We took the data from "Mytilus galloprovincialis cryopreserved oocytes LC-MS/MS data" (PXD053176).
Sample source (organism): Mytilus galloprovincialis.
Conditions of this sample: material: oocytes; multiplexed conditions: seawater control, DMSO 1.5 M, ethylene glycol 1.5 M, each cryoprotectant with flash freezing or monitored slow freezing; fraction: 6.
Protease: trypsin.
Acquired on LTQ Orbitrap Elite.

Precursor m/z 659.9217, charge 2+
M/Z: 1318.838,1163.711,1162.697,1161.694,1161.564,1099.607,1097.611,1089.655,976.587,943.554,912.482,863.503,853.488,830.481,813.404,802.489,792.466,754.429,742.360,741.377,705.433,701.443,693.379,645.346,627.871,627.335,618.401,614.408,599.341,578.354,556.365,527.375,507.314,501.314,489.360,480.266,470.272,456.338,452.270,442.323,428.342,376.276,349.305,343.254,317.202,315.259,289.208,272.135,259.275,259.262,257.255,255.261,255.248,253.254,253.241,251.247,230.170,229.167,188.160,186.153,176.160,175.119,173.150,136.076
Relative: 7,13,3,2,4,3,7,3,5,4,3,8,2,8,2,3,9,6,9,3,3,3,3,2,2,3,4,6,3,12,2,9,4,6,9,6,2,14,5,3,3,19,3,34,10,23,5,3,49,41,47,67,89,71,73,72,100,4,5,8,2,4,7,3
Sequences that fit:
1. [TMT6plex]-IIASSELK[TMT6plex] (confidence 0.99)
Modifications: a TMT 6/10/11-plex tag on the N-terminus and a TMT 6/10/11-plex tag on K8 | Chemical formula: C54[13C]8H109N11[15N]2O17 | Monoisotopic mass: 1317.8273 Da | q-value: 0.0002 | From protein: Uncharacterized protein (MGAL_10B076943, A0A8B6DNQ8) | Organism: Mytilus galloprovincialis | Observed mass: 1317.829 Da | Stretches of unproven order: none
Assignments: cleaved tag 230.170; a1 315.259; b1 343.254; y1 376.276; a2 428.342; b2 456.338; y2 489.360; b3 527.375; b4 614.408; y3 618.401; b5 701.443; y4 705.433; y5 792.466; a6 802.489; b6 830.481; y6 863.503; y7 976.587; prec 1318.838